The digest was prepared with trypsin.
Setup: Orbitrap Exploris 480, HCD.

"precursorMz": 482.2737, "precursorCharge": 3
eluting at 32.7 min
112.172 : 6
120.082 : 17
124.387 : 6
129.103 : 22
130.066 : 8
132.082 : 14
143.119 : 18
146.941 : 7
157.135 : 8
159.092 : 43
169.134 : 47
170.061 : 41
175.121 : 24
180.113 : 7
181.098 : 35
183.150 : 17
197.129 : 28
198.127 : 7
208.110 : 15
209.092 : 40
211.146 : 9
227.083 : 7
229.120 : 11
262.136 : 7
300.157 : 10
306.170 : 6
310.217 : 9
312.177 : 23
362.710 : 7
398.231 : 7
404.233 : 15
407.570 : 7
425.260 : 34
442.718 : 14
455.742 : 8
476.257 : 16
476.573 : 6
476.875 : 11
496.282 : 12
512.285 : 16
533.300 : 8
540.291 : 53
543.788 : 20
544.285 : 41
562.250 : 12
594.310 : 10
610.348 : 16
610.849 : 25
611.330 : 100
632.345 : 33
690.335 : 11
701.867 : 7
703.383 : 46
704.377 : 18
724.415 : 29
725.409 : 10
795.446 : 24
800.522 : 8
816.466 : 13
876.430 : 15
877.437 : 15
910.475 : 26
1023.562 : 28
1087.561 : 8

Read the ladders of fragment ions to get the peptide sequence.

Precursor neutral mass is 1443.799 Da (m/z 482.2737, charge state 3+).

y ladder, read from the C-terminal end, beginning with water plus a proton (19.018):
y1 175.121: +156.103 = R
y2 312.177: +137.056 = H
y3 425.260: +113.083 = L/I
y4 540.291: +115.031 = D
y5 611.330: +71.039 = A
y6 724.415: +113.085 = L/I
y7 795.446: +71.031 = A
y8 910.475: +115.029 = D
y9 1023.562: +113.087 = L/I
The whole peptide (MH+) lies 421.24 above the last y ion, matching an unresolved gap

Together the steps give <421.24>LDALADLHR, with each open stretch written as its mass. Mass does not tell L from I, so L stands for either.

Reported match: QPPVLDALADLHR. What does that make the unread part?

421.24 = QPPV (calculated 421.233)
The whole peptide comes to 1443.783 Da, against 1443.799 measured.

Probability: 0.99
Fragment annotation: 169.134 PV-CO internal | 175.121 y1 | 197.129 PV internal | 198.127 a2 | 208.110 b2-H2O | 209.092 b2-NH3 | 229.120 LD internal | 262.136 y4-NH3^2+ | 300.157 LDA internal | 306.170 y5^2+ | 312.177 y2 | 362.710 y6^2+ | 398.231 y7^2+ | 404.233 b4-H2O | 425.260 y3 | 455.742 y8^2+ | 476.257 precursor-H2O^3+ | 496.282 PVLDA internal | 512.285 y9^2+ | 540.291 y4 | 594.310 y5-NH3 | 610.348 y11^2+ | 611.330 y5 | 632.345 b6-H2O | 703.383 b7-H2O | 724.415 y6 | 795.446 y7 | 816.466 b8-H2O | 910.475 y8 | 1023.562 y9